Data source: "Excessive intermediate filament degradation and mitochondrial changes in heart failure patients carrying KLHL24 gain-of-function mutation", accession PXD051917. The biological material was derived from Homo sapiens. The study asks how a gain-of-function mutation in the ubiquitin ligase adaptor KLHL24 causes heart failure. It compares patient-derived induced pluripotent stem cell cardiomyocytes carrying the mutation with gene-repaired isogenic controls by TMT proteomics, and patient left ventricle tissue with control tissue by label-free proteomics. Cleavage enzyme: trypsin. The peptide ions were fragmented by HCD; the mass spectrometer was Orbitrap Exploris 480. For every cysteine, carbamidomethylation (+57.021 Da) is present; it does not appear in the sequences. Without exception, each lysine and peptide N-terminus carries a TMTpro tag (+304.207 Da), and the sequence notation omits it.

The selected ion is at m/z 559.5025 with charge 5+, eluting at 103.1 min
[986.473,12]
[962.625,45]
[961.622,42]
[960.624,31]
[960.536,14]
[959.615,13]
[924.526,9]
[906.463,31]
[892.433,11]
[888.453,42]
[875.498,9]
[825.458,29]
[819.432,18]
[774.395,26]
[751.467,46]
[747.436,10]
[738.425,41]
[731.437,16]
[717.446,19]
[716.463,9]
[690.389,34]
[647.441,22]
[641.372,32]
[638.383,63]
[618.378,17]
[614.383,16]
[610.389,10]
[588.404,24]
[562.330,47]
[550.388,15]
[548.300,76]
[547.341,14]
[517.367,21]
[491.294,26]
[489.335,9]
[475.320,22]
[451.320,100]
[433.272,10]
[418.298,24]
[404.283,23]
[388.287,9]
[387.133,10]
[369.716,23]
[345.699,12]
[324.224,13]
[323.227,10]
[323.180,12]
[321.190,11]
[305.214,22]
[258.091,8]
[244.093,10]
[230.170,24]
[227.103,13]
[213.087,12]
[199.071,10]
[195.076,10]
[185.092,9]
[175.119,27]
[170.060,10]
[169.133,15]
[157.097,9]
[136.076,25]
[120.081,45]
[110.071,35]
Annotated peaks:
451.320	y1
550.388	y2
647.441	y3
324.224	y3^2
404.283	b1
517.367	b2
588.404	b3
717.446	b4
960.536	b6
305.214	intact tag
Top hit: VLAENEIGIGEPCETTEPVK
Assignment confidence: 90%
Also possible: none
Mods: only the fixed ones; Calculated mass: 2792.4763 Da; Explained intensity: 19%; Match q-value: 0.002; Protein match: Titin (TTN, Q8WZ42); Protein positions: 28366-28385; Species: Homo sapiens; Neutral mass: 2792.476 Da